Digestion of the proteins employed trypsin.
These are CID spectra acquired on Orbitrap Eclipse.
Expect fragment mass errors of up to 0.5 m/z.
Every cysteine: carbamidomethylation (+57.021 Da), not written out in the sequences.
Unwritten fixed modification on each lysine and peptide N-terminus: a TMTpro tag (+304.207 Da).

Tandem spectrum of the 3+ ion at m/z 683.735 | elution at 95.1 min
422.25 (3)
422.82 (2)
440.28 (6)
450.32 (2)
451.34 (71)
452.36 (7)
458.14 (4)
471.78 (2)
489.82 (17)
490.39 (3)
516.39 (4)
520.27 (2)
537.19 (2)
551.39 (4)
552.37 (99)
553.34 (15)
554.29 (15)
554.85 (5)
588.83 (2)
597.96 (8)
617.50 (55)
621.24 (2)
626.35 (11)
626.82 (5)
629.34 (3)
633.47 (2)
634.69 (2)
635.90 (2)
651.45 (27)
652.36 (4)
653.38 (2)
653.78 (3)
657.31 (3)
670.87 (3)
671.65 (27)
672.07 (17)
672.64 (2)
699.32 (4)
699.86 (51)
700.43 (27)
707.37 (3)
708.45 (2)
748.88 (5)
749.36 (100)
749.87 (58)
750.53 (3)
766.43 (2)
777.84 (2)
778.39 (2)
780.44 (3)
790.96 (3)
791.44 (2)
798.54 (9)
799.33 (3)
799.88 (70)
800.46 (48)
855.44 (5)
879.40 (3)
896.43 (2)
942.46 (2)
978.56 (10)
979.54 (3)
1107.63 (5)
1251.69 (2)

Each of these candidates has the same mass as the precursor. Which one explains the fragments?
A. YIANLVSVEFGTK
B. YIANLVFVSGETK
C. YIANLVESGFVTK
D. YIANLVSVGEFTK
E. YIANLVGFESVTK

C

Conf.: 99%
Fragment annotation:
- 749.36: b11²⁺
- 552.37: y2
- 451.34: y1
- 799.88: b12²⁺
- 617.50: b9-H2O²⁺
- 699.86: b10²⁺ or y10²⁺
- 651.45: y3
- 489.82: b6²⁺
- 626.35: b9²⁺
- 978.56: b6
- 798.54: y4
- 597.96: b8²⁺
- 452.36: y1 iso1
- 855.44: y5
- 1107.63: b7
- 979.54: b6 iso1
- 588.83: b8-H2O²⁺
- 766.43: b4
- 471.78: y6²⁺
- 1251.69: b9